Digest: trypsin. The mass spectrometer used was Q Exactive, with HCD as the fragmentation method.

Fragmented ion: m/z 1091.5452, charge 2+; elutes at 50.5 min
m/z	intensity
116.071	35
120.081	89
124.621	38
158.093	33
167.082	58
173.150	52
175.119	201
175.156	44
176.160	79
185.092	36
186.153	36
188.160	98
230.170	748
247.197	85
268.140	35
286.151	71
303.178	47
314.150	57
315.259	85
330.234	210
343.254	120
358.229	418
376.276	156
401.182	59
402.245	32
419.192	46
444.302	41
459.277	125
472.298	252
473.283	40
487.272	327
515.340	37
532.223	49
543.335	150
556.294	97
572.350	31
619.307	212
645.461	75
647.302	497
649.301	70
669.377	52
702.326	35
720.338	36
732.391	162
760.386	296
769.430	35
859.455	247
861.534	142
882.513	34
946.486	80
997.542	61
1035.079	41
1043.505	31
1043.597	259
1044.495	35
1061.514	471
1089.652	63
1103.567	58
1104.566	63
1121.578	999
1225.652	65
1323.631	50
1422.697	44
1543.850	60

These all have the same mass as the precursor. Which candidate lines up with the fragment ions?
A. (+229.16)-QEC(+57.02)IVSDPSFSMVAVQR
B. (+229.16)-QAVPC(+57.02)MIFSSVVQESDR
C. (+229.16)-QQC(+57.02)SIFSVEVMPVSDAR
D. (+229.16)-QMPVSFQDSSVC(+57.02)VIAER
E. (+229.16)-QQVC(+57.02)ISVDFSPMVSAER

Candidate A, (+229.16)-QEC(+57.02)IVSDPSFSMVAVQR. Count of matched b and y ions: 15 for A, 2 for B, 2 for C, 2 for D and 3 for E.

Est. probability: 0.99
Peak identities: 120.081 [Imm-F] | 158.093 [y1-NH3] | 167.082 [PS-H2O internal] | 175.119 [y1] | 185.092 [PS internal] | 230.170 [whole tag] | 286.151 [y2-NH3] | 303.178 [y2] | 330.234 [a1] | 358.229 [b1] | 402.245 [y3] | 419.192 [PSFS internal] | 459.277 [a2] | 473.283 [y4] | 487.272 [b2] | 572.350 [y5] | 619.307 [a3] | 647.302 [b3] | 649.301 [PSFSMV internal] | 732.391 [a4] | 760.386 [b4] | 859.455 [b5] | 946.486 [b6] | 1043.505 [b7-H2O] | 1044.495 [b7-NH3] | 1061.514 [b7] | 1103.567 [y10-H2O] | 1104.566 [y10-H2O M+1] | 1121.578 [y10] | 1323.631 [y12] | 1422.697 [y13]